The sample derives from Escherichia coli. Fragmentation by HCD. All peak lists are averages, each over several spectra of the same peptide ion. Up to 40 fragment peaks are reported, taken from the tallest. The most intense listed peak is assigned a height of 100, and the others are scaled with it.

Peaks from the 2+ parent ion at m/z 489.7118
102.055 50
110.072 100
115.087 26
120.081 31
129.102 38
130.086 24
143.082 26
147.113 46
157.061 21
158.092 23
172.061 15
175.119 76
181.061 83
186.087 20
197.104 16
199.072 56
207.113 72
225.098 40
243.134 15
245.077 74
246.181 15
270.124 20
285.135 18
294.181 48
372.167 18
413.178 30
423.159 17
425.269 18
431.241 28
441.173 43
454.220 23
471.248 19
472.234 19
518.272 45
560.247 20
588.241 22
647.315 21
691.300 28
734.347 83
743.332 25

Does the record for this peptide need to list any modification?
No modification to report.

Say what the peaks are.
y1 +K (147.113), y2 +F (294.181), y3 +H (431.241), y4 +S (518.272), y5 +E (647.315), y6 +S (734.347), b2 +DE (245.077), y1-H2O (129.102), y1-NH3 (130.086), int SHF (372.167), int SESH (441.173), immonium E (102.055), immonium H (110.072), immonium F (120.081)

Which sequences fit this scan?
DESESHFK
Estimated probability: 0.99
Lower-ranked matches: nothing close